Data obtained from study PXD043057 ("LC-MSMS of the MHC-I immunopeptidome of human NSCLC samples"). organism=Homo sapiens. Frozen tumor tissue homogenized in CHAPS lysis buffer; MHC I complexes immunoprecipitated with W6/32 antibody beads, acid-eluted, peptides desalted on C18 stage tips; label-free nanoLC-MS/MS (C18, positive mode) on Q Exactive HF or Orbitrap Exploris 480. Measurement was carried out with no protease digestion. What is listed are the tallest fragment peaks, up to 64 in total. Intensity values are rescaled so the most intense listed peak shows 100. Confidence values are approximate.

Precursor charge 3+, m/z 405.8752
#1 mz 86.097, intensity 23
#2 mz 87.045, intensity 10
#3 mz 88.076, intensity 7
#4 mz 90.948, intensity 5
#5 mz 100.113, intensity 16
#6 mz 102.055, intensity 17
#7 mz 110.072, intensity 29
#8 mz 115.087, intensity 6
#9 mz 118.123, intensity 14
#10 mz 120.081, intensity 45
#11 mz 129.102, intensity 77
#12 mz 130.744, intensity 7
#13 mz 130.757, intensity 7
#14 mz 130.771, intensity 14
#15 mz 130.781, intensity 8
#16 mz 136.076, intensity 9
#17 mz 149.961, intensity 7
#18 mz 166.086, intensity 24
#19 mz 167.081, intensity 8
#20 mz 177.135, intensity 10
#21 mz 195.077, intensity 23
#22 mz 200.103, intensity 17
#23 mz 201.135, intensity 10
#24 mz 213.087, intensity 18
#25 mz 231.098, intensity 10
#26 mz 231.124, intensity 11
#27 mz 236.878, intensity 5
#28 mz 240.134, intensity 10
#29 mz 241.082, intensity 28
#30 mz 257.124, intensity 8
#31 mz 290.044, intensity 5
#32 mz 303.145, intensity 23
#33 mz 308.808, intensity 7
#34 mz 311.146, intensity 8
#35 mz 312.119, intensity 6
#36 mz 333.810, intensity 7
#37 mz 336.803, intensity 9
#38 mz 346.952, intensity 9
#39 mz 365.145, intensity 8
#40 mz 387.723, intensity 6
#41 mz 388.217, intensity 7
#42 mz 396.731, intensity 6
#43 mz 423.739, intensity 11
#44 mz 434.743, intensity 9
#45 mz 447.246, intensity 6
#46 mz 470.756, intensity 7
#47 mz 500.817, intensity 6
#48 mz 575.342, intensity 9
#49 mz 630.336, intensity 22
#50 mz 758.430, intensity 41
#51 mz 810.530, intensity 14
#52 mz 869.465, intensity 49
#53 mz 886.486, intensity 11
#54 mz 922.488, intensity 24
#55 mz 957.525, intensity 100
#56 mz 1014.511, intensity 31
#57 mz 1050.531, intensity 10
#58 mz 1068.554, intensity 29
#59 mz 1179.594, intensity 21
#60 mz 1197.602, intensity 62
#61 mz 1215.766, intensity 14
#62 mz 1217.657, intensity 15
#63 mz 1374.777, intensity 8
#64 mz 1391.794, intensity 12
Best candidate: EEAQKAQKHF
Conf.: near certain
Could also be: none in contention
Molecular formula: C53H82N16O17
Precursor error: -0.5 ppm
Intensity explained: 43%
Bond coverage: 6 of 9
From protein: Probable RNA-binding protein 19 (RBM19, Q9Y4C8)
Taxon: Homo sapiens
Neutral mass: 1214.604 Da
Residues the ladder does not order: A6-K8
Interpreted peaks:
m/z 102.055: a1
m/z 110.072: imm H
m/z 120.081: imm F
m/z 166.086: y1
m/z 200.103: internal AQ
m/z 231.098: a2
m/z 241.082: b2-H2O
m/z 303.145: y2
m/z 312.119: b3-H2O
m/z 470.756: y8-NH3 2+
m/z 630.336: y5
m/z 758.430: y6
m/z 869.465: y7-NH3
m/z 886.486: y7
m/z 957.525: y8
m/z 1050.531: b9
m/z 1068.554: y9-H2O